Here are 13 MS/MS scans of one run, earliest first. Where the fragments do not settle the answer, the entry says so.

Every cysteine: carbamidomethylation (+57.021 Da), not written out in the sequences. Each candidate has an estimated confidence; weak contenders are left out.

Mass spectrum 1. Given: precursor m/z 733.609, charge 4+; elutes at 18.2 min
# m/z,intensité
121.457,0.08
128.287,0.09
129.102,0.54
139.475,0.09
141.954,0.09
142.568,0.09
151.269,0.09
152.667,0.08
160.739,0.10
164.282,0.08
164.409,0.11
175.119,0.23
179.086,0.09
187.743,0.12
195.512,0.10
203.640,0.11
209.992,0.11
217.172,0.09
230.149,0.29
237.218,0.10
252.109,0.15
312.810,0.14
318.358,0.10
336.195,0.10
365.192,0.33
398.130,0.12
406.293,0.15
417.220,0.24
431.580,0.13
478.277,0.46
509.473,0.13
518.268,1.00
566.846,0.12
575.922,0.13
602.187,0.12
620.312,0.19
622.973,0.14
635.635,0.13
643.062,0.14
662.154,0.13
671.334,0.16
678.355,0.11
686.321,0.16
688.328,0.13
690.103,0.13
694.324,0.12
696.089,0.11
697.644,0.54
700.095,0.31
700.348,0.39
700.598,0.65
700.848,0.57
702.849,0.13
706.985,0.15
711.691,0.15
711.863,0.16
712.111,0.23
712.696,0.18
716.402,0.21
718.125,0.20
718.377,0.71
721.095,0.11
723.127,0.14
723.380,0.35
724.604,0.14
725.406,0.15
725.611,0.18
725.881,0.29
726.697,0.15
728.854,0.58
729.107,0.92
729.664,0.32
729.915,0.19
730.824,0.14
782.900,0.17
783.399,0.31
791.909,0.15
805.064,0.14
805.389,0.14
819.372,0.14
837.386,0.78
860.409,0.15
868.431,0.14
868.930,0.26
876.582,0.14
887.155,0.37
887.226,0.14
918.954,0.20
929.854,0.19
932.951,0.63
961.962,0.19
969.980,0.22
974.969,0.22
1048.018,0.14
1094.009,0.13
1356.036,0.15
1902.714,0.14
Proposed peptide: unknown

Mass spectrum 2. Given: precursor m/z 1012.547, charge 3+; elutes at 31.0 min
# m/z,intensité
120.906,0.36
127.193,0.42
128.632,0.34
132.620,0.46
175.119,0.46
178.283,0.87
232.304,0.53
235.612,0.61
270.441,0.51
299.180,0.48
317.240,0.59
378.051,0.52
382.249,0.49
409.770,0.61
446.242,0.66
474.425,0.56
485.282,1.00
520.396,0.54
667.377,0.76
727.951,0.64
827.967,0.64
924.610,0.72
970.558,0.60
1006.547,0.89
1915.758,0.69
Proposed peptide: none found

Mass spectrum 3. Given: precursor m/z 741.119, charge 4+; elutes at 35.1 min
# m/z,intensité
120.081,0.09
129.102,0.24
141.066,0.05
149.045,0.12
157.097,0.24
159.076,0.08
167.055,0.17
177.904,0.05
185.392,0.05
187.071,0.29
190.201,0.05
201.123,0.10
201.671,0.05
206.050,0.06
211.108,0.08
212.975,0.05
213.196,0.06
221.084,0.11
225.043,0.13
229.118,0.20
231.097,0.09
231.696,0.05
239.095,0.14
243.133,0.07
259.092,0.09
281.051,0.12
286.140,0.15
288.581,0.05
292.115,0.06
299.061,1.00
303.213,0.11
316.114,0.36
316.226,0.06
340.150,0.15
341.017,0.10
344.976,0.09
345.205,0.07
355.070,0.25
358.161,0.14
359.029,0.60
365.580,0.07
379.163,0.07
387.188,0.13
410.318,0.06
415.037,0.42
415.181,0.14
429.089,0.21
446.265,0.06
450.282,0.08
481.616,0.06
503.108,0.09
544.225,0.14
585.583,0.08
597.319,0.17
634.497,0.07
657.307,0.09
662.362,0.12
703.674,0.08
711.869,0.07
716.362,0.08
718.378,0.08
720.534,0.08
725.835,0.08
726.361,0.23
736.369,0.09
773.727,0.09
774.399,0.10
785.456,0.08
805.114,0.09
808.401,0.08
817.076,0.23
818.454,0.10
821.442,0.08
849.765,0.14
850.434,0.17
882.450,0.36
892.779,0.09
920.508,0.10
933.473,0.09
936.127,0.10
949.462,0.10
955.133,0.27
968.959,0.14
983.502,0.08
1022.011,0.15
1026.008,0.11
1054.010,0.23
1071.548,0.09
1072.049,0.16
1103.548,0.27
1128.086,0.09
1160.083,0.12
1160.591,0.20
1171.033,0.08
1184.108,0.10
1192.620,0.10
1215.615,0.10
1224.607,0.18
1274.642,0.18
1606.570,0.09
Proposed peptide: no peptide assigned

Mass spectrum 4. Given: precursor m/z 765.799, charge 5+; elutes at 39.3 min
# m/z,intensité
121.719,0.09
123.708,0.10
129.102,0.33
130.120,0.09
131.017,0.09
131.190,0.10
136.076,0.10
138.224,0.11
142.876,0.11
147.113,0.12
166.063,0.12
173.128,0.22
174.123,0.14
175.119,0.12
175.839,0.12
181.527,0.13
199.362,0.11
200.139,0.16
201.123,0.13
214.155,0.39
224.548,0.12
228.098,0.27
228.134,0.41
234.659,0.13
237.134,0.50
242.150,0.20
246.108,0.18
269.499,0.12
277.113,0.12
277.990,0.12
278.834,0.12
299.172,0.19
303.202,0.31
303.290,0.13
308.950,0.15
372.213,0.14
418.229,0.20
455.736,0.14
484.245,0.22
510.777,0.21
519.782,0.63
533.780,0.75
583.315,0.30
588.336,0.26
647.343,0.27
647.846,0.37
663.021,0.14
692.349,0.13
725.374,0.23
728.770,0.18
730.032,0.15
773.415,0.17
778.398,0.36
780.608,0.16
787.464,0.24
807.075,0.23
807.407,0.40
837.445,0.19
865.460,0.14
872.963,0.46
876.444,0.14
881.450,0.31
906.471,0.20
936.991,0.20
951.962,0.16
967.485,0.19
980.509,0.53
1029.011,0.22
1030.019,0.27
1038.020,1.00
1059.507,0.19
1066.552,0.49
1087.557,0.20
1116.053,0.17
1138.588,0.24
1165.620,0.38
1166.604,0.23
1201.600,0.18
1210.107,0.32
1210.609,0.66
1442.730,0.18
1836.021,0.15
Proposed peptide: no peptide assigned

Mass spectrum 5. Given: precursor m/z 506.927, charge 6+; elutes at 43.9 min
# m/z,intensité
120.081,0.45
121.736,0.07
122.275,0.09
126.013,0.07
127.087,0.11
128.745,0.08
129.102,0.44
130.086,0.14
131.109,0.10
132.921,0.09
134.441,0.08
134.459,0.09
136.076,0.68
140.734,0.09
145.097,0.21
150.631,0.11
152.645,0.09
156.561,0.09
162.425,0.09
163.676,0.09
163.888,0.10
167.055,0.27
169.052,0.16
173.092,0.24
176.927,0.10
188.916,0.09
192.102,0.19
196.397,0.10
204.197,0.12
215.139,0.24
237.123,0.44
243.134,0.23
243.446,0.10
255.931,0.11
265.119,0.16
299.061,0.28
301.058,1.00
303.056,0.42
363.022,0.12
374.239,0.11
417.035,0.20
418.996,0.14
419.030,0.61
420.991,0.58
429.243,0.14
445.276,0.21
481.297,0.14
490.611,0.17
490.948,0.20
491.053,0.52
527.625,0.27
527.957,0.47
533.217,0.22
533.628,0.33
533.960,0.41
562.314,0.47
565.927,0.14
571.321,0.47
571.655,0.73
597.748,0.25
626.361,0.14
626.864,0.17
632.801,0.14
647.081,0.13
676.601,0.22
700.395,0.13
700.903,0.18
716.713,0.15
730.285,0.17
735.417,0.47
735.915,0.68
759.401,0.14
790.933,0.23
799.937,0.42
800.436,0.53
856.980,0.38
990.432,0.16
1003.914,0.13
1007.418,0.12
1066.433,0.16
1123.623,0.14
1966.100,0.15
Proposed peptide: ATYTQTHM(ox)DFIIEAFKHVKENAANIK
Chance of being right: 90%
Next best: none
Chemical formula: C136H210N36O41S; Matched intensity: 44%
Identified fragments: 120.08 is Imm-F, 129.10 is y1-H2O, 130.09 is y1-NH3, 136.08 is Imm-Y, 145.10 is a2, 173.09 is b2, 374.24 is y3, 445.28 is y4, 490.61 is y13+++, 490.95 is y13+++ isotope, 533.22 is b9++, 533.63 is y14+++, 533.96 is y14+++ isotope, 562.31 is y10++, 571.32 is y15+++, 571.66 is y15+++ isotope, 597.75 is b10-H2O++, 626.36 is y11++, 626.86 is y11++ isotope, 735.42 is y13++, 735.92 is y13++ isotope, 759.40 is y7, 790.93 is y14-H2O++, 799.94 is y14++, 800.44 is y14++ isotope, 1123.62 is y10

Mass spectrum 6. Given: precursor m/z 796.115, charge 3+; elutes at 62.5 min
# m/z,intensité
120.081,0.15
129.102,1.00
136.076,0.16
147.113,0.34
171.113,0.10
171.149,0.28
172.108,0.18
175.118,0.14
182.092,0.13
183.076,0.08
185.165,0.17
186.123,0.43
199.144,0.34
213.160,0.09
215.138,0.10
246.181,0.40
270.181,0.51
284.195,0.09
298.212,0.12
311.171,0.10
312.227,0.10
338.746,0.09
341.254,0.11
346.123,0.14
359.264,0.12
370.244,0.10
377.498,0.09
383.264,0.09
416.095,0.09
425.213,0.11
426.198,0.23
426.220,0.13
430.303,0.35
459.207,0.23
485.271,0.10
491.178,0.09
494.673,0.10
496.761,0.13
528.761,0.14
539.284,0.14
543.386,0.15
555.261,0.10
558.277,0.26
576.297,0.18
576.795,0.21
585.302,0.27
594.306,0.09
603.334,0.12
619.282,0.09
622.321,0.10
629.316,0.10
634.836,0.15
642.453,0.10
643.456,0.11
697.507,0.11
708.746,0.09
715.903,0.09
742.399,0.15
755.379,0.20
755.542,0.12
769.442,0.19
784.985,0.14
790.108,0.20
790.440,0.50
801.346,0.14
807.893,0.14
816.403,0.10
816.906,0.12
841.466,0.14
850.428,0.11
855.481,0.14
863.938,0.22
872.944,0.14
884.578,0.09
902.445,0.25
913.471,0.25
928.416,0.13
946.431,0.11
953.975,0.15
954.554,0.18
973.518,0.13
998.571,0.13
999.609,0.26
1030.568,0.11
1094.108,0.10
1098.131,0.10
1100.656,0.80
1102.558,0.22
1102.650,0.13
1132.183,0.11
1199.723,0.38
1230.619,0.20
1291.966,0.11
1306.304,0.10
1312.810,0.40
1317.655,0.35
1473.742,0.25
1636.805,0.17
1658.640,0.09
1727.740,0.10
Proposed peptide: QAKDIM(ox)DAGKLVTDELVIALVK
Chance of being right: 99%
Next best: none
Chemical formula: C105H184N26O34S; Matched intensity: 55%
Identified fragments: 129.10 is y1-H2O, 147.11 is y1, 172.11 is a2, 182.09 is b2-H2O, 183.08 is b2-NH3, 185.17 is internal LV-CO, 186.12 is internal GK, 213.16 is internal LV, 246.18 is y2, 284.20 is internal VIA, 298.21 is internal IAL, 311.17 is b3-NH3, 341.25 is y3-H2O, 346.12 is internal TDE, 359.26 is y3, 370.24 is internal AGKL, 425.21 is b4-H2O, 426.20 is b4-NH3, 430.30 is y4, 459.21 is internal TDEL, 491.18 is internal DIM(ox)D, 528.76 is b10-H2O++, 539.28 is b5-NH3, 543.39 is y5, 585.30 is b11-H2O++, 594.31 is b11++, 634.84 is b12-H2O++, 642.45 is y6, 755.54 is y7, 784.99 is y15++, 790.11 is precursor-H2O+++, 790.44 is precursor-NH3+++, 801.35 is b7-NH3, 807.89 is b15-NH3++, 816.40 is b15++, 816.91 is b15++ isotope, 863.94 is b16-H2O++, 872.94 is b16++, 884.58 is y8, 913.47 is b17-H2O++, 928.42 is b9-H2O, 946.43 is b9, 999.61 is y9, 1100.66 is y10, 1199.72 is y11, 1312.81 is y12

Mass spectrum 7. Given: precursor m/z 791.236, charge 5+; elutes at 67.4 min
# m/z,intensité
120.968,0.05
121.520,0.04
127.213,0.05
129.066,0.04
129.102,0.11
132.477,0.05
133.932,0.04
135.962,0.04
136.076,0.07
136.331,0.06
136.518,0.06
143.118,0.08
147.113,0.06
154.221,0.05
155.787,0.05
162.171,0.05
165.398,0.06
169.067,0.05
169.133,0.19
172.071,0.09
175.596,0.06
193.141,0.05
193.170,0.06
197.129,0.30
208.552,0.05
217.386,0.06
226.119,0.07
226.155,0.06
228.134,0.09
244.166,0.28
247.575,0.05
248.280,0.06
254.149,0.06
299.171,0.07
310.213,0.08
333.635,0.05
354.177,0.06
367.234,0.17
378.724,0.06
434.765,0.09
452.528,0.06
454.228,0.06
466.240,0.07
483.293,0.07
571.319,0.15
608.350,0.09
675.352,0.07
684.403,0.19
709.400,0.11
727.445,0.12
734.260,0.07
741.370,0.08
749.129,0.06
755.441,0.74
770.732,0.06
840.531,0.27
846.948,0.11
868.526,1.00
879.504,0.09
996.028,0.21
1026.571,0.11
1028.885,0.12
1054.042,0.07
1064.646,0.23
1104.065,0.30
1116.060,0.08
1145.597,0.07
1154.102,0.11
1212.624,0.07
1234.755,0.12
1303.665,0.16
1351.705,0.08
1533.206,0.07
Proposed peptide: RITEALAIPVIGIGAGNVTDGQILVMHDAFGITGGHIPK
Chance of being right: 90%
Next best: none
Chemical formula: C177H291N49O51S; Matched intensity: 68%
Identified fragments: 129.07 is internal GA, 129.10 is y1-H2O, 147.11 is y1, 169.13 is internal PV-CO, 172.07 is internal GN, 197.13 is internal PV, 226.16 is y2-H2O, 228.13 is internal GIG, 244.17 is y2, 299.17 is internal GQI, 310.21 is internal IPV, 367.23 is internal PVIG, 434.77 is b8++, 483.29 is b9++, 571.32 is b5, 608.35 is y6, 675.35 is y13++, 684.40 is b6, 709.40 is y7, 727.45 is a7, 755.44 is b7, 840.53 is a8, 846.95 is y16++, 868.53 is b8, 879.50 is y9, 996.03 is y19++, 1026.57 is y10, 1028.89 is y31+++, 1064.65 is b10, 1104.07 is y21++, 1234.76 is b12

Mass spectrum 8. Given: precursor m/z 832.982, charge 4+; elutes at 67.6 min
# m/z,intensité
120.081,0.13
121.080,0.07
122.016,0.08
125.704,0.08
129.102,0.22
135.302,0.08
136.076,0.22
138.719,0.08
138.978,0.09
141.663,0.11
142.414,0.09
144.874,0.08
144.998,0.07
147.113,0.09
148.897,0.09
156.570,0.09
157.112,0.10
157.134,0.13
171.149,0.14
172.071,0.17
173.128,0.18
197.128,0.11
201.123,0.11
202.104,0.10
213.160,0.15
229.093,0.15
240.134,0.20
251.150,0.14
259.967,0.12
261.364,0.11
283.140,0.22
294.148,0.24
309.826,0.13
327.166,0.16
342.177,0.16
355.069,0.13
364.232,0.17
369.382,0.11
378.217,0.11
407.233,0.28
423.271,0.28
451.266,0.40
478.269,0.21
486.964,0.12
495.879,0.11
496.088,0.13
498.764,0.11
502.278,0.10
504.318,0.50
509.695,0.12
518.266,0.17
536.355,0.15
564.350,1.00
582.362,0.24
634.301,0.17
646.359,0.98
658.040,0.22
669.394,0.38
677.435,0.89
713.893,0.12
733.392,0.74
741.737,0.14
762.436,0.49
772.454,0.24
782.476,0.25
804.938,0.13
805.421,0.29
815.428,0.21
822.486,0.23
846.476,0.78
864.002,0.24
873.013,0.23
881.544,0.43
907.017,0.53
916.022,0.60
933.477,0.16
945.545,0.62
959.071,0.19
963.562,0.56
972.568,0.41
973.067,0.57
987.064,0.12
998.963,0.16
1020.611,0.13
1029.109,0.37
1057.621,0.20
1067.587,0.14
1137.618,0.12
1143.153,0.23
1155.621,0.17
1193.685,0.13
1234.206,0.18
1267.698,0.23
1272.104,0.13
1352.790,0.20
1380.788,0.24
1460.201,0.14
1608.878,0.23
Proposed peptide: TVLHLIPSGILRENVTSIIGNGVVLSPAALM(ox)K
Chance of being right: 99%
Next best: none
Chemical formula: C149H258N40O43S; Matched intensity: 62%
Identified fragments: 129.10 is y1-H2O, 147.11 is y1, 172.07 is internal GN, 173.13 is a2, 201.12 is b2, 213.16 is internal VL, 229.09 is internal GNG, 240.13 is internal PAA, 251.15 is internal LH, 294.15 is y2, 327.17 is internal SPAA, 342.18 is internal IGNG, 364.23 is internal LHL, 407.23 is y3, 423.27 is a4, 451.27 is b4, 478.27 is y4, 536.36 is a5, 564.35 is b5, 582.36 is y6-CH4SO, 646.36 is y6, 669.39 is y7-CH4SO, 677.44 is b6, 733.39 is y7, 762.44 is b22+++, 772.45 is b14++, 782.48 is y8-CH4SO, 846.48 is y8, 864.00 is b16-NH3++, 881.54 is y9-CH4SO, 907.02 is b17-H2O++, 916.02 is b17++, 945.55 is y9, 963.56 is b18-H2O++, 972.57 is b18++, 973.07 is b18++ isotope, 1029.11 is b19++, 1057.62 is b20++, 1143.15 is b22++

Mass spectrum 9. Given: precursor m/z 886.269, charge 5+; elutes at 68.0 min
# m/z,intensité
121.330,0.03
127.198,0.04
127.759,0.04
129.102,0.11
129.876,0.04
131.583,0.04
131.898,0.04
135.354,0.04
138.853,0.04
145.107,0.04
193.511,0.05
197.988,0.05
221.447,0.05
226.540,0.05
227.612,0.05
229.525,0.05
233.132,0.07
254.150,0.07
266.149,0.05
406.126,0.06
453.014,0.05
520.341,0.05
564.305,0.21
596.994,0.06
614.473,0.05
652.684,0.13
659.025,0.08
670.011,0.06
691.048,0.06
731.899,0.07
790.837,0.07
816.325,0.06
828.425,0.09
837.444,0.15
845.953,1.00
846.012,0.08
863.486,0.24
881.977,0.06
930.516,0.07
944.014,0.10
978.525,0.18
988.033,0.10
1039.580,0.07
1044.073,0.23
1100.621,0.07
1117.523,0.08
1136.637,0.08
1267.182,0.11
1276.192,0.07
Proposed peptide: no reliable match

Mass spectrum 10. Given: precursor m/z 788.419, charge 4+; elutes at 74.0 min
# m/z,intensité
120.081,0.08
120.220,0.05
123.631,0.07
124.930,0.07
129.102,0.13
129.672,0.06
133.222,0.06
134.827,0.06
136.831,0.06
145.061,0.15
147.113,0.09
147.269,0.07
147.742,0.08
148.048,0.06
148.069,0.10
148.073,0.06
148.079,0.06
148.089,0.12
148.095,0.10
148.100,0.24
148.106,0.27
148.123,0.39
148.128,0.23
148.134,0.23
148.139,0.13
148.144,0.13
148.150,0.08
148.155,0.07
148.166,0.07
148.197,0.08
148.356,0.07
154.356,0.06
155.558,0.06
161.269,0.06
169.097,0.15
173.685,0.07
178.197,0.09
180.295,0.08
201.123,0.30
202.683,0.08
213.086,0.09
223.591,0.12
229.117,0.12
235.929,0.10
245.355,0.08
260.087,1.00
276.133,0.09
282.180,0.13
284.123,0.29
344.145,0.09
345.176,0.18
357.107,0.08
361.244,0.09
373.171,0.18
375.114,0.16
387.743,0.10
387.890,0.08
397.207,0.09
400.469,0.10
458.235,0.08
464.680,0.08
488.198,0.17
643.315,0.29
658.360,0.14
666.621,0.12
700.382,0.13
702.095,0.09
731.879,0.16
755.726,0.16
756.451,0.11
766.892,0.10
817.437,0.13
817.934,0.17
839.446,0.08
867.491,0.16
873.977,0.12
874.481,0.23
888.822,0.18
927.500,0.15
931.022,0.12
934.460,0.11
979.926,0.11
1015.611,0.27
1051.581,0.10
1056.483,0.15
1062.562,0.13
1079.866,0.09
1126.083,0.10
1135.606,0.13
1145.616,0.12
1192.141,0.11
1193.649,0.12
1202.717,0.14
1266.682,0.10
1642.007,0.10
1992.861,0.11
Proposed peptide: SGDIDPAIIFHLHDTLGM(ox)SVDAINKLLTK
Chance of being right: 90%
Next best: none
Chemical formula: C140H228N36O44S; Matched intensity: 20%
Identified fragments: 120.08 is Imm-F, 129.10 is y1-H2O, 145.06 is b2, 147.11 is y1, 260.09 is b3, 345.18 is a4, 361.24 is y3, 373.17 is b4, 488.20 is b5, 927.50 is y17-H2O++, 1015.61 is y9

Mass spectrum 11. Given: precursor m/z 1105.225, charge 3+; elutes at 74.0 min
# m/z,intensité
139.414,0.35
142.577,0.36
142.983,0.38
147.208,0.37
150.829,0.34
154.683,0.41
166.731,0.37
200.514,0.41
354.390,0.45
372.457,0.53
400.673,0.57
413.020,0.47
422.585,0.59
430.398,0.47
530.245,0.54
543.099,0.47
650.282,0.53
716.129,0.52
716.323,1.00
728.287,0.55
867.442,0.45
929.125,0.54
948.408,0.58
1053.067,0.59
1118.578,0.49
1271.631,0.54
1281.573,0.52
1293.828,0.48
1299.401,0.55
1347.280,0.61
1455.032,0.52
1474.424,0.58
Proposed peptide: IISVNGAAAHCASVGDIVIIASFVTMPDEEAR
Chance of being right: 60%
Next best: anything else 40%
Identified fragments: 716.32 is y6, 948.41 is y8, 1281.57 is y11

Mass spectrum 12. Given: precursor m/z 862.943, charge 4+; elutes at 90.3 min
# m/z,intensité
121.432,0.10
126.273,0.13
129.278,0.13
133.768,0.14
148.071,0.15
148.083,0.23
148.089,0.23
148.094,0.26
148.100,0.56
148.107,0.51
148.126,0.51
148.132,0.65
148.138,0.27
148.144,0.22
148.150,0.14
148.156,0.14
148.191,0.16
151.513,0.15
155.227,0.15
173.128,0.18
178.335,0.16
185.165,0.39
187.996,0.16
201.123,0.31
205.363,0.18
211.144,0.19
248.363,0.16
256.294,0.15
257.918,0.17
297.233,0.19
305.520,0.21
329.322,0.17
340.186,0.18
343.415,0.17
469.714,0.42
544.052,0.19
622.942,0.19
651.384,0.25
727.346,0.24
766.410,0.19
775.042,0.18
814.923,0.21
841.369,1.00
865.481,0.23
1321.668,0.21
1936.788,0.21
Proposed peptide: IVPPSASATNDPLEVTVETFSEWIVDKTQFK
Chance of being right: 60%
Next best: anything else 40%
Identified fragments: 185.17 is a2, 651.38 is y5, 766.41 is y6, 814.92 is y13++, 865.48 is y7

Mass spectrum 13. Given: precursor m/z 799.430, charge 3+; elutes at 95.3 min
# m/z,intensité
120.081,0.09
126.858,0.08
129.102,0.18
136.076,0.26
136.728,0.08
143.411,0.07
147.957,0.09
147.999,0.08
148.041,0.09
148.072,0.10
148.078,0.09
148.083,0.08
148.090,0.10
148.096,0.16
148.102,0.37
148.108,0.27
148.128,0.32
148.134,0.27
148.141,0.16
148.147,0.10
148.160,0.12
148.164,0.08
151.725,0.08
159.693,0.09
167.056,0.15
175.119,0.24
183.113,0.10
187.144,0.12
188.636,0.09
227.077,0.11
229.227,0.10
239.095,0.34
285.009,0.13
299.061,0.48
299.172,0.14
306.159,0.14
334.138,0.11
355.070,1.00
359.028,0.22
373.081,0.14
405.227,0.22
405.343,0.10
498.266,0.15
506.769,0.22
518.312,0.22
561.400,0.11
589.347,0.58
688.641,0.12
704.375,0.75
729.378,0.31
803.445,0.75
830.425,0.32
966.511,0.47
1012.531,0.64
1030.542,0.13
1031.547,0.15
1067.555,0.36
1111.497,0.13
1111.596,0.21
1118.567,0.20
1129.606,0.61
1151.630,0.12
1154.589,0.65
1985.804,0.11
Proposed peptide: no peptide assigned

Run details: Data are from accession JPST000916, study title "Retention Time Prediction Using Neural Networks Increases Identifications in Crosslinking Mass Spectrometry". The sample was taken from Escherichia coli. The peptides result from digestion with trypsin. Instrument = Q Exactive.